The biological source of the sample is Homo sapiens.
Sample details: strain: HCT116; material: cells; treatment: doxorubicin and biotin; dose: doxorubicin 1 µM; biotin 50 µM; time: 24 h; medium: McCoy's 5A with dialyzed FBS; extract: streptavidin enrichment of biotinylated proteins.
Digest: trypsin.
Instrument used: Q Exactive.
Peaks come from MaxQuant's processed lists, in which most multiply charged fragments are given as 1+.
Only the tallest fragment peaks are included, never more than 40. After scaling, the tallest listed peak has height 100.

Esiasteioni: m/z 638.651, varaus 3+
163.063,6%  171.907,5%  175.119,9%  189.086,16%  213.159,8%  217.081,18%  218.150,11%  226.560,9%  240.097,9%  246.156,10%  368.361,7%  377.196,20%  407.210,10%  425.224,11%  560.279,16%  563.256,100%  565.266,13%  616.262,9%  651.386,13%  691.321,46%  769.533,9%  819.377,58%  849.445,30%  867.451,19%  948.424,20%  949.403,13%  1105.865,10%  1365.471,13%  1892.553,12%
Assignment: SEVKPAGPTVEQQGEMAR
Reliability: confident, 99%
Competing matches: none close
Modifications: none
Theoretical neutral mass: 1912.9313 Da
Intensity explained: 67%
Bond coverage: 9 of 17
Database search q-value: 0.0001
Species: Homo sapiens
Precursor neutral mass: 1912.931 Da
Peptide ends: one end was not made by the enzyme
Peaks accounted for:
m/z 175.119: y(1)
m/z 189.086: a(2)
m/z 217.081: b(2)
m/z 246.156: y(2)
m/z 377.196: y(3)
m/z 425.224: b(9)-H2O++
m/z 563.256: y(5)
m/z 691.321: y(6)
m/z 819.377: y(7)
m/z 849.445: y(16)++
m/z 867.451: b(9)
m/z 948.424: y(8)